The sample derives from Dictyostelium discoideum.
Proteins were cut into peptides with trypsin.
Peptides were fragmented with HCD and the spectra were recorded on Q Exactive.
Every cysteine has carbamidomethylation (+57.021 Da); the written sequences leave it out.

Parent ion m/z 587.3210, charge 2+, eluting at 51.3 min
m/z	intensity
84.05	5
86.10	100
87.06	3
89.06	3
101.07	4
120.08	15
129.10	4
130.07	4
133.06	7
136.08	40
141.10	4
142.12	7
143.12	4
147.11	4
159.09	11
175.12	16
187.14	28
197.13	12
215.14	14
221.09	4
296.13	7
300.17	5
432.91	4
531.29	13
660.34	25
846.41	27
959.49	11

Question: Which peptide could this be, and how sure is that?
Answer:
#1 LTLWEQIDR (prob. 0.99)

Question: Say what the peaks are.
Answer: y1 +R (175.12) | y4 +QID (531.29) | y5 +E (660.34) | y6 +W (846.41) | y7 +L (959.49) | b2 +LT (215.14) | b2-H2O (197.13) | a2 (187.14) | LW internal (300.17) | E-H2O immonium (84.05) | L/I immonium (86.10) | Q immonium (101.07) | W immonium (159.09)

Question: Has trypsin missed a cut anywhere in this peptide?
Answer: No site was missed.